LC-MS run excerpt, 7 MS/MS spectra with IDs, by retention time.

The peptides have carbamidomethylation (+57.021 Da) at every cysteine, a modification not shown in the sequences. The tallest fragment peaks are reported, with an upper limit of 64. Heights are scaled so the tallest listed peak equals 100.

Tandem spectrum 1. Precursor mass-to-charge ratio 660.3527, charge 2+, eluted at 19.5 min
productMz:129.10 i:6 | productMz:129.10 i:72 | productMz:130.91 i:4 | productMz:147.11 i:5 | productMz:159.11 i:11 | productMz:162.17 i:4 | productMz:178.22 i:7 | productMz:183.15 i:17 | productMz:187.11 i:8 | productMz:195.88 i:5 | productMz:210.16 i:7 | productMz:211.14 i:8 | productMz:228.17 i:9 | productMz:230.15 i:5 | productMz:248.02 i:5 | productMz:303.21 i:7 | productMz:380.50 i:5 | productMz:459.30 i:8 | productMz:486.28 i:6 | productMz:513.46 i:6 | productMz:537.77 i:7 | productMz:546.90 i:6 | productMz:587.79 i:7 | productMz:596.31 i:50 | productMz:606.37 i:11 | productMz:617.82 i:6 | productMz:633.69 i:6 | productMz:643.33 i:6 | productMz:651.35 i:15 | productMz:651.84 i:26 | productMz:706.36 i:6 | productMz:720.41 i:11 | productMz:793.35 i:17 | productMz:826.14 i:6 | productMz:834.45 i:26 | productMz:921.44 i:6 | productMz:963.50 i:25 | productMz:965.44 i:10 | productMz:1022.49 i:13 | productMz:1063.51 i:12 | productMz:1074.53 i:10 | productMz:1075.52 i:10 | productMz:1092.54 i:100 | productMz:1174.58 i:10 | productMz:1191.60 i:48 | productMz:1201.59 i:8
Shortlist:
  KVEENNFGVRK | 0.99
Modified residues: none; Calculated monoisotopic mass: 1318.6993 Da; Matched intensity: 71%; Cleavages seen: 9 of 10; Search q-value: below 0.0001; Protein: Protein translocase subunit SecA (secA, A5F9W6); Neutral mass: 1318.691 Da
Fragment annotation: {"y1-H2O": 129.10, "y1": 147.11, "b2-H2O": 210.16, "b2-NH3": 211.14, "b2": 228.17, "y2": 303.21, "y4": 459.30, "y9-H2O^2": 537.77, "y10-NH3^2": 587.79, "y10^2": 596.31, "y5": 606.37, "parent-H2O^2": 651.35, "parent-NH3^2": 651.84, "y6": 720.41, "y7": 834.45, "y8": 963.50, "y9-H2O": 1074.53, "y9-NH3": 1075.52, "y9": 1092.54, "y10-NH3": 1174.58, "y10": 1191.60}

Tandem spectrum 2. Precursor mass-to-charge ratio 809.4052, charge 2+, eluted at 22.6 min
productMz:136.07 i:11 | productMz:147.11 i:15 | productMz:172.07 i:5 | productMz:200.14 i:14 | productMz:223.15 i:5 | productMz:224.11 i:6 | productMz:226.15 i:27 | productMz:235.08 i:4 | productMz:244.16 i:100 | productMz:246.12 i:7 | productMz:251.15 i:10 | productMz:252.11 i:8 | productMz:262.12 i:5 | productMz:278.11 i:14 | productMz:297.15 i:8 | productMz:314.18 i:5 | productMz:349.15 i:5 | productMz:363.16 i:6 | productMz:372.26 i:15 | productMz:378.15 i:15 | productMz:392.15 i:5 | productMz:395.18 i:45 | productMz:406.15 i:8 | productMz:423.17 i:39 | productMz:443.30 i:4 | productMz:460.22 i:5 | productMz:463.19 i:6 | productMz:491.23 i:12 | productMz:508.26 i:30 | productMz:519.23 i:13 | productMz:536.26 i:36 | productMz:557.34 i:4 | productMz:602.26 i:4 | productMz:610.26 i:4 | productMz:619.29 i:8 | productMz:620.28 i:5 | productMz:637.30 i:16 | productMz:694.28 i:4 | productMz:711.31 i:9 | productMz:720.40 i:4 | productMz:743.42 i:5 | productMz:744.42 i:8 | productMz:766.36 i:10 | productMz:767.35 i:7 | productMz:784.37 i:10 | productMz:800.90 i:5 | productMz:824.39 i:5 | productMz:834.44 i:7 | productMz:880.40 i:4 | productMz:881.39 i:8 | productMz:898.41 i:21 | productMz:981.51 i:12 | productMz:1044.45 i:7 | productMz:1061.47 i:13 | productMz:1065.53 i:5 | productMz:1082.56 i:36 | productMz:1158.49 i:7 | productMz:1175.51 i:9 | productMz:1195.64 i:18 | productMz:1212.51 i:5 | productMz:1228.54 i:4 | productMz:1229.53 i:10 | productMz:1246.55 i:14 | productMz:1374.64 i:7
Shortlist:
  GNNHLTFNYNAKPK | 0.99
Modified residues: none; Calculated monoisotopic mass: 1616.8059 Da; Matched intensity: 87%; Cleavages seen: 11 of 13; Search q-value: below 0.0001; Protein: Aminopeptidase N (Fjoh_2928, A5FFR3); Neutral mass: 1616.796 Da
Fragment annotation: {"imm(Y)": 136.07, "y1": 147.11, "b2": 172.07, "int AK": 200.14, "int HL-CO": 223.15, "int NH-CO": 224.11, "y2-H2O": 226.15, "y2": 244.16, "int HL": 251.15, "int NH": 252.11, "int FN": 262.12, "int NY": 278.11, "int NAK": 314.18, "int YNA": 349.15, "int TFN": 363.16, "y3": 372.26, "int NYN": 392.15, "a4": 395.18, "b4-NH3": 406.15, "b4": 423.17, "y4": 443.30, "int NYNA": 463.19, "a5": 508.26, "b5-NH3": 519.23, "b5": 536.26, "y5": 557.34, "b6-H2O": 619.29, "b6-NH3": 620.28, "b6": 637.30, "y6": 720.40, "b7-H2O": 766.36, "b7": 784.37, "parent-NH3^2": 800.90, "y7": 834.44, "b8-H2O": 880.40, "b8-NH3": 881.39, "b8": 898.41, "y8": 981.51, "b9-NH3": 1044.45, "b9": 1061.47, "y9-NH3": 1065.53, "y9": 1082.56, "b10-NH3": 1158.49, "b10": 1175.51, "y10": 1195.64, "b11-H2O": 1228.54, "b11-NH3": 1229.53, "b11": 1246.55, "b12": 1374.64}

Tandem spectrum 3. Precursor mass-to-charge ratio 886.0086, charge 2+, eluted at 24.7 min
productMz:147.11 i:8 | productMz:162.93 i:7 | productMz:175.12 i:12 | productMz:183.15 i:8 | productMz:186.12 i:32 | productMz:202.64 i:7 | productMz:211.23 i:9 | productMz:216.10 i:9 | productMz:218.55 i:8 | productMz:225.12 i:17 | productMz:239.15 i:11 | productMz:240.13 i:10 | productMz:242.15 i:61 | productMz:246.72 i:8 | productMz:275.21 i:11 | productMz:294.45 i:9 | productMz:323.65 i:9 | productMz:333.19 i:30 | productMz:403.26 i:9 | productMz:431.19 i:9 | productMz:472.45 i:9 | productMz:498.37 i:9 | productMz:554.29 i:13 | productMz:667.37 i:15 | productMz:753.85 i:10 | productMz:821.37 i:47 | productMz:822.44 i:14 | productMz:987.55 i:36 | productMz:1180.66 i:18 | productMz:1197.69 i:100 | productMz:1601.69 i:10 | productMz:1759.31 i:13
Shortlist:
  IQFGKPIGGTQLQQKK | 0.90
Modified residues: none; Calculated monoisotopic mass: 1770.0152 Da; Matched intensity: 59%; Cleavages seen: 6 of 15; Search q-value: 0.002; Protein: glutaryl-CoA dehydrogenase (ETF) (Fjoh_1290, A5FKE5); Neutral mass: 1770.003 Da
Fragment annotation: {"y1": 147.11, "int GK": 186.12, "int GGT": 216.10, "b2-NH3": 225.12, "b2": 242.15, "y2": 275.21, "int FGK": 333.19, "y3": 403.26, "int PIGGTQ": 554.29, "y9": 987.55, "y11-NH3": 1180.66, "y11": 1197.69}

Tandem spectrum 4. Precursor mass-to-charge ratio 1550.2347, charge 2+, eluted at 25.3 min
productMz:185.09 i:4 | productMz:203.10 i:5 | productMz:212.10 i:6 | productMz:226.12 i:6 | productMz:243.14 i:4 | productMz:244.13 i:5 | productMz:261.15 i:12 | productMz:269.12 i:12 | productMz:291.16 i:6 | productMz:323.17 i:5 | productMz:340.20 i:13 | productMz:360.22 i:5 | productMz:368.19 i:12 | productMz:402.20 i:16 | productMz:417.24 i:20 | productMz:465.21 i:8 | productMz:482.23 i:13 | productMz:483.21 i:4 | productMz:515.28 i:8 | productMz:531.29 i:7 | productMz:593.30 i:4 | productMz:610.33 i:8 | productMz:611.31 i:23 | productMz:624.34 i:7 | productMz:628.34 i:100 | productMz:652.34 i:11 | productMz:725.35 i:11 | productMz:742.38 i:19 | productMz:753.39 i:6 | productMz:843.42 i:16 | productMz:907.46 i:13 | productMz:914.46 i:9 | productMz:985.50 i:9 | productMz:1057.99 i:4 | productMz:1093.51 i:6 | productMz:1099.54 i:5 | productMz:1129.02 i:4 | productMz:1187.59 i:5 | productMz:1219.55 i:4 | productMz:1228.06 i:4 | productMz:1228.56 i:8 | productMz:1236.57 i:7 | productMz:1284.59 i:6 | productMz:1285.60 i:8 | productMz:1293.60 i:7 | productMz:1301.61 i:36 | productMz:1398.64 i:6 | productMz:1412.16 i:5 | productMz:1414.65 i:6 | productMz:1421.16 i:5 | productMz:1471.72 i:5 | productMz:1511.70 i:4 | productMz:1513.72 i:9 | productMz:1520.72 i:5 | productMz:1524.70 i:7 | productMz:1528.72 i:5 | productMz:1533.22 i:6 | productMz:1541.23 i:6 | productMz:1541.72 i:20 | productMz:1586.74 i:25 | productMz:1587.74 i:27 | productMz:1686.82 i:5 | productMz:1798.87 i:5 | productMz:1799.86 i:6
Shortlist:
  TTAQIHTNYRDGLDVNSNNAATNPNGVNK | 0.99
Modified residues: none; Calculated monoisotopic mass: 3098.4766 Da; Matched intensity: 79%; Cleavages seen: 20 of 28; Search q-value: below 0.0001; Protein: Outer membrane protein beta-barrel domain-containing protein (Fjoh_1311, A5FKD0); Neutral mass: 3098.455 Da
Fragment annotation: {"b2-H2O": 185.09, "b2": 203.10, "int NP": 212.10, "y2-H2O": 243.14, "y2-NH3": 244.13, "y2": 261.15, "int PNG": 269.12, "y3": 360.22, "int PNGV": 368.19, "b4": 402.20, "y4": 417.24, "int PNGVN": 482.23, "b5": 515.28, "y5": 531.29, "y6-NH3": 611.31, "a6": 624.34, "y6": 628.34, "b6": 652.34, "y7-NH3": 725.35, "y7": 742.38, "b7": 753.39, "y8": 843.42, "y9": 914.46, "y10": 985.50, "b19^2": 1057.99, "b20^2": 1093.51, "y11": 1099.54, "b21^2": 1129.02, "b23-NH3^2": 1228.06, "b23-NH3^2 M+1": 1228.56, "b23^2": 1236.57, "b11-NH3": 1284.59, "b11": 1301.61, "y14": 1414.65, "b13": 1471.72, "y15": 1513.72, "parent-H2O^2": 1541.23, "parent-NH3^2": 1541.72, "b14": 1586.74, "b14 M+1": 1587.74, "y18": 1798.87, "b16": 1799.86}

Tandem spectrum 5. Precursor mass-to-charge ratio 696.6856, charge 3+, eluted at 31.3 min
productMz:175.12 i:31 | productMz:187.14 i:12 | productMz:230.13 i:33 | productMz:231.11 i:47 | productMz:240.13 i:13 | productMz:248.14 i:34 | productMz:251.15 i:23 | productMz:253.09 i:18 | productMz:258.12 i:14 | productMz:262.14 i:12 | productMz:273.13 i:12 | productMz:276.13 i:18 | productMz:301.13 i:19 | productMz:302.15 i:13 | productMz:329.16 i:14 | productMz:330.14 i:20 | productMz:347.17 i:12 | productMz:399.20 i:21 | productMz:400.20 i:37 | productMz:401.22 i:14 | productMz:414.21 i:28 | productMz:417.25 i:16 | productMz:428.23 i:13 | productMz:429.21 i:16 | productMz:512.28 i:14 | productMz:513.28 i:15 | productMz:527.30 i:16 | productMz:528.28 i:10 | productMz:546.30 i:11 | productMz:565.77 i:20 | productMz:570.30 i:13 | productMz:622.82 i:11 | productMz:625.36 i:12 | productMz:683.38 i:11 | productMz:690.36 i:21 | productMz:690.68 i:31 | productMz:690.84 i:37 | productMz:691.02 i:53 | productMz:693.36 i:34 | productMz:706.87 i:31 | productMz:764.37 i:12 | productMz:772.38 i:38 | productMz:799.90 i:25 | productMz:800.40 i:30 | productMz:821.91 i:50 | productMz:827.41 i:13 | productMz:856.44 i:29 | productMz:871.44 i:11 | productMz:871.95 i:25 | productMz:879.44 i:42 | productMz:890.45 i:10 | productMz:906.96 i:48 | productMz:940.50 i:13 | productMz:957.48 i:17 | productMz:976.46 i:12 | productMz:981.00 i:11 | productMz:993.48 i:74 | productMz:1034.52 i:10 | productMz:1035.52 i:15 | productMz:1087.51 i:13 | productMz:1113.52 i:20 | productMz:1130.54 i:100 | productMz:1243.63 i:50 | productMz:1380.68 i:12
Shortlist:
  QFAVVYHLHNWFENKR | 0.99
Modified residues: none; Calculated monoisotopic mass: 2087.0490 Da; Matched intensity: 69%; Cleavages seen: 13 of 15; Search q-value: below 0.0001; Protein: NADH-quinone oxidoreductase subunit C (nuoC, A5FKI8); Neutral mass: 2087.035 Da
Fragment annotation: {"y1": 175.12, "a2": 248.14, "int HL": 251.15, "b2-H2O": 258.12, "int YH-CO": 273.13, "b2": 276.13, "int YH": 301.13, "b3-H2O": 329.16, "b3-NH3": 330.14, "b3": 347.17, "int VYH": 400.20, "b7-H2O^2": 414.21, "y3": 417.25, "b4-H2O": 428.23, "b4-NH3": 429.21, "int VYHL": 513.28, "b5-H2O": 527.30, "b5-NH3": 528.28, "y4": 546.30, "y8^2": 565.77, "b6-H2O": 690.36, "parent-H2O^3": 690.68, "y10^2": 690.84, "parent-NH3^3": 691.02, "y5": 693.36, "y11^2": 772.38, "y12^2": 821.91, "b7-H2O": 827.41, "y13^2": 871.44, "y6": 879.44, "y14^2": 906.96, "b8-H2O": 940.50, "y7-NH3": 976.46, "y7": 993.48, "y8-NH3": 1113.52, "y8": 1130.54, "y9": 1243.63, "y10": 1380.68}

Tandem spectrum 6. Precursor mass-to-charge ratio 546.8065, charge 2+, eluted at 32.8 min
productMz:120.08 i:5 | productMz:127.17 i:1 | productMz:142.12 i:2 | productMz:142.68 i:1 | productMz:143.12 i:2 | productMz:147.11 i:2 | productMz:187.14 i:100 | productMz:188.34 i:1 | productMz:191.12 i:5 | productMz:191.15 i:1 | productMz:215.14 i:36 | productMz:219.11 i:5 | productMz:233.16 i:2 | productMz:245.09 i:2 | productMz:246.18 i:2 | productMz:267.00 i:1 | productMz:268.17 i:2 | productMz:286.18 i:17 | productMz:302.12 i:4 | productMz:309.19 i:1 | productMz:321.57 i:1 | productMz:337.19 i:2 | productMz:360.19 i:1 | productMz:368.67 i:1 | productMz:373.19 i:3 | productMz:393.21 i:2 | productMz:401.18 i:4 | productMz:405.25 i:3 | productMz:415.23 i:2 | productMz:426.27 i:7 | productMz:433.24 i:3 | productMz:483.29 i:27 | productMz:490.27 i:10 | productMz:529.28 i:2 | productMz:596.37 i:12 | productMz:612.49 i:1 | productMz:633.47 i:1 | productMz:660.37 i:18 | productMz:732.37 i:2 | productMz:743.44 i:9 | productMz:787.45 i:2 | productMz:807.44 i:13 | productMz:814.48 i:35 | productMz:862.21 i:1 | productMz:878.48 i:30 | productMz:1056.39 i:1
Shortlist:
  TIAFIGPM(+15.99)VK | 0.99
Modified residues: oxidation on M8; Calculated monoisotopic mass: 1091.6049 Da; Matched intensity: 92%; Cleavages seen: 7 of 9; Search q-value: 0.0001; Protein: Periplasmic beta-glucosidase (Fjoh_1567, A5FJM5); Neutral mass: 1091.598 Da
Fragment annotation: {"imm(F)": 120.08, "y1": 147.11, "a2": 187.14, "int AF-CO": 191.12, "b2": 215.14, "int AF": 219.11, "int PM(+15.99)": 245.09, "y2": 246.18, "b3-H2O": 268.17, "b3": 286.18, "int GPM(+15.99)": 302.12, "y3": 393.21, "int GPM(+15.99)V": 401.18, "a4": 405.25, "b4-H2O": 415.23, "y4-CH4SO": 426.27, "b4": 433.24, "y5-CH4SO": 483.29, "y4": 490.27, "y6-CH4SO": 596.37, "y6": 660.37, "y7-CH4SO": 743.44, "y7": 807.44, "y8-CH4SO": 814.48, "y8": 878.48}

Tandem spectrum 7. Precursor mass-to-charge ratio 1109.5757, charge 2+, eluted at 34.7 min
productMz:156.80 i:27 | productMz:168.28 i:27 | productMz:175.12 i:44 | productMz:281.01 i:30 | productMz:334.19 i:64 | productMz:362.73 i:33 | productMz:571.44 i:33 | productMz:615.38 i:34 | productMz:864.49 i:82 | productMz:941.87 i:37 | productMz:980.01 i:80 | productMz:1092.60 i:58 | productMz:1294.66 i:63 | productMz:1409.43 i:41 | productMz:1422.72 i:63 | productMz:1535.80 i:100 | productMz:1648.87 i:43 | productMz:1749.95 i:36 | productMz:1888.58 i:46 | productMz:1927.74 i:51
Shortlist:
  M(+15.99)IHATILQSDLDKEFSVVR | 0.90
Modified residues: oxidation on M1; Calculated monoisotopic mass: 2217.1464 Da; Matched intensity: 52%; Cleavages seen: 7 of 18; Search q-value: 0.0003; Protein: Peptidase family M16 domain protein (Fjoh_2253, A5FHP1); Neutral mass: 2217.137 Da
Fragment annotation: {"y1": 175.12, "b3-CH4SO": 334.19, "y7": 864.49, "y9": 1092.60, "y11": 1294.66, "y12": 1422.72, "y13": 1535.80, "y14": 1648.87}

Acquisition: Biological source: Flavobacterium johnsoniae UW101. Sample conditions: strain: UW101; material: soluble fraction; extract: SDS-PAGE gel bands, trypsin digest. Proteins were proteolysed with trypsin. The instrument in this experiment was Orbitrap Fusion Lumos.